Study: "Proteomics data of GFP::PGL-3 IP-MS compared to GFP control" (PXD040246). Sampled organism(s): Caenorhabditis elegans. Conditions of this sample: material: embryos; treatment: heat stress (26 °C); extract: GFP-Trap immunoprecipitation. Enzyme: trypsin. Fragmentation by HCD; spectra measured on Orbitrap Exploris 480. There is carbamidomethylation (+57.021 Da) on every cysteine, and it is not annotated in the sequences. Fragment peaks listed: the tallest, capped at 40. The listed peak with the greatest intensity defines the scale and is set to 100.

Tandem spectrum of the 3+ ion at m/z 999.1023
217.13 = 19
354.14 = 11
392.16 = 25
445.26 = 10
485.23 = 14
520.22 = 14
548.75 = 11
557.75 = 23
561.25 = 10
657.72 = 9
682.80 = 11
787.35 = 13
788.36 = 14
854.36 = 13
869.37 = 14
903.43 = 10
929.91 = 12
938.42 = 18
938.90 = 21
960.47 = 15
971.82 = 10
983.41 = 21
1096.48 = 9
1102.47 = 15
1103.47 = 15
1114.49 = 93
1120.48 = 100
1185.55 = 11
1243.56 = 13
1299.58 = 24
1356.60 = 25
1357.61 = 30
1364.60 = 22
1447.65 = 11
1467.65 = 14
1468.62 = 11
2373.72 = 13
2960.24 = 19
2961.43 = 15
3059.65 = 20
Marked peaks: 392.16: int. PFM(+15.99); 445.26: b4; 485.23: y4; 520.22: int. PFM(+15.99)Q; 548.75: y10-H2O++; 557.75: y10++; 682.80: b14++; 787.35: y7; 903.43: b10; 929.91: y18-NH3++; 938.42: y18++; 960.47: b11; 1096.48: y10-H2O; 1102.47: b12-H2O; 1103.47: b12-H2O M+1; 1114.49: y10; 1120.48: b12; 1185.55: y11; 1299.58: y13; 1356.60: y14; 1357.61: y14 M+1; 1364.60: b14; 1467.65: y15-NH3
Peptide call: HPPITEGGGGGCPFM(+15.99)QGGGAPTESSQHSEL, fairly confident
Mods: oxidation on M15 | Molecular formula: C124H187N37O46S2 | Monoisotopic mass: 2994.2872 Da | Error: -0.7 ppm | Share of listed intensity explained: 69% | Backbone bonds with an ion: 11 of 29 | Observed mass: 2994.285 Da | Order not fixed by the main ion series: H1-I4, T5-G10, P13-F14, M15-Q16, P21-E23, S24-Q26, H27-L30